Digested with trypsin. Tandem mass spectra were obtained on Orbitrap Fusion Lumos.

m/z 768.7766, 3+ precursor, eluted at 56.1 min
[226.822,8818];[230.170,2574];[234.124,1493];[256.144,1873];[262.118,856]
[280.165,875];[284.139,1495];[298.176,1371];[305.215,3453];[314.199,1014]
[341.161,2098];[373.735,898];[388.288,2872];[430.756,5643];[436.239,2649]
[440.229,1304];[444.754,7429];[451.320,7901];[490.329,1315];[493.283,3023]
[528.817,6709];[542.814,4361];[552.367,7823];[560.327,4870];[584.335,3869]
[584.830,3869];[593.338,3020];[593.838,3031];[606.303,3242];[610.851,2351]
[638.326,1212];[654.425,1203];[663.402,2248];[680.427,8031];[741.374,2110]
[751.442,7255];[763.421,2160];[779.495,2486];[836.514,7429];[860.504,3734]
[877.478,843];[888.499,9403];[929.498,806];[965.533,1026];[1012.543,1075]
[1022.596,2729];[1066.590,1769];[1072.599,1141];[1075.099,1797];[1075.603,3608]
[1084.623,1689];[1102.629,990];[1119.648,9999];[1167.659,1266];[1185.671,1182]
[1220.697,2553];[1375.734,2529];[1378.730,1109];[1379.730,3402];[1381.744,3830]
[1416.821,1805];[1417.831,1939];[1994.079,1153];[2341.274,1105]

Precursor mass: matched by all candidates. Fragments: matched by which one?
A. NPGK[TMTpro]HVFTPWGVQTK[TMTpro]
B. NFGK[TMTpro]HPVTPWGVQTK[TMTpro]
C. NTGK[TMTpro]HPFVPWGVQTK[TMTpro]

B - NFGK[TMTpro]HPVTPWGVQTK[TMTpro]. b and y ions matched: 15 for A, 21 for B and 11 for C.

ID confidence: very strong
Ions assigned: a2 234.124, internal-PW-CO 256.144, b2 262.118, internal-PVT-H2O 280.165, internal-PW 284.139, internal-PVT 298.176, tag ion 305.215, internal-PWG 341.161, b5-NH3++ 436.239, internal-PWGV 440.229, b5++ 444.754, y1 451.320, internal-GK[TMTpro] 490.329, b6++ 493.283, b7++ 542.814, y2 552.367, y7++ 560.327, b8-H2O++ 584.335, b8-NH3++ 584.830, b8++ 593.338, b8++ isotope 593.838, y8++ 610.851, internal-PVTPWG 638.326, y3-NH3 663.402, y3 680.427, b4 751.442, b11++ 763.421, y4 779.495, y5 836.514, a5 860.504, b5 888.499, y6 1022.596, b7 1084.623, y7-NH3 1102.629, y7 1119.648, b8-H2O 1167.659, b8 1185.671, y8 1220.697, y10 1416.821, y10 isotope 1417.831